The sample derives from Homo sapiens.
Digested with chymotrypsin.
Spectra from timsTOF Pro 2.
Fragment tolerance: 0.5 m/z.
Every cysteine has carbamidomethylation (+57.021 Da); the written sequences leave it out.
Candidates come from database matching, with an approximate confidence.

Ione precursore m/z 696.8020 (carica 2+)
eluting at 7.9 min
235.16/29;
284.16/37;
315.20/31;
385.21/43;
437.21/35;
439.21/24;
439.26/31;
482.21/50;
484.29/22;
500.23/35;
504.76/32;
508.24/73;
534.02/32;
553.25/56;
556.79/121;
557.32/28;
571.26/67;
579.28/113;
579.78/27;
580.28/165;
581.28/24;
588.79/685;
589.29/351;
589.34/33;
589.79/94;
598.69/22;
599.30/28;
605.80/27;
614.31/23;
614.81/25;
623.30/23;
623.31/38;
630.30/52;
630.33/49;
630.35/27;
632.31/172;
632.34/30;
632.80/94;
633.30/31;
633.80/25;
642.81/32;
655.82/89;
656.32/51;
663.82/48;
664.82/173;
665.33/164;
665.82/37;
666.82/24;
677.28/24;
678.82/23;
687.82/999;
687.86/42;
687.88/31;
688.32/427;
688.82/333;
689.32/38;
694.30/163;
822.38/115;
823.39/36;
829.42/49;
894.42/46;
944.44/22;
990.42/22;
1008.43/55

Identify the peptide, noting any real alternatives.
ESPADAKDAARDM[+15.9949] 0.99

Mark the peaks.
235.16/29 ?;
284.16/37 ?;
315.20/31 ?;
385.21/43 b4;
437.21/35 y3;
439.21/24 ?;
439.26/31 ?;
482.21/50 b5-H2O;
484.29/22 ?;
500.23/35 b5;
504.76/32 y9(2+);
508.24/73 y4;
534.02/32 ?;
553.25/56 b6-H2O;
556.79/121 b11(2+);
557.32/28 ?;
571.26/67 b6;
579.28/113 y5;
579.78/27 ?;
580.28/165 ?;
581.28/24 ?;
588.79/685 y11(2+);
589.29/351 ?;
589.34/33 ?;
589.79/94 ?;
598.69/22 ?;
599.30/28 ?;
605.80/27 ?;
614.31/23 ?;
614.81/25 ?;
623.30/23 ?;
623.31/38 ?;
630.30/52 ?;
630.33/49 ?;
630.35/27 ?;
632.31/172 y12(2+);
632.34/30 ?;
632.80/94 ?;
633.30/31 ?;
633.80/25 ?;
642.81/32 ?;
655.82/89 ?;
656.32/51 ?;
663.82/48 ?;
664.82/173 ?;
665.33/164 ?;
665.82/37 ?;
666.82/24 ?;
677.28/24 y6-NH3;
678.82/23 ?;
687.82/999 parent-H2O(2+);
687.86/42 ?;
687.88/31 ?;
688.32/427 ?;
688.82/333 ?;
689.32/38 ?;
694.30/163 y6;
822.38/115 y7;
823.39/36 y7 iso1;
829.42/49 ?;
894.42/46 ?;
944.44/22 ?;
990.42/22 y9-H2O;
1008.43/55 y9

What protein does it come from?
RNA-binding motif protein, X chromosome (RBMX, P38159), residues 57 to 69 (not unique: other genes encoding it, 1).

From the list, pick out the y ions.
y3, y4, y5, y6, y7, y9, y11 and y12.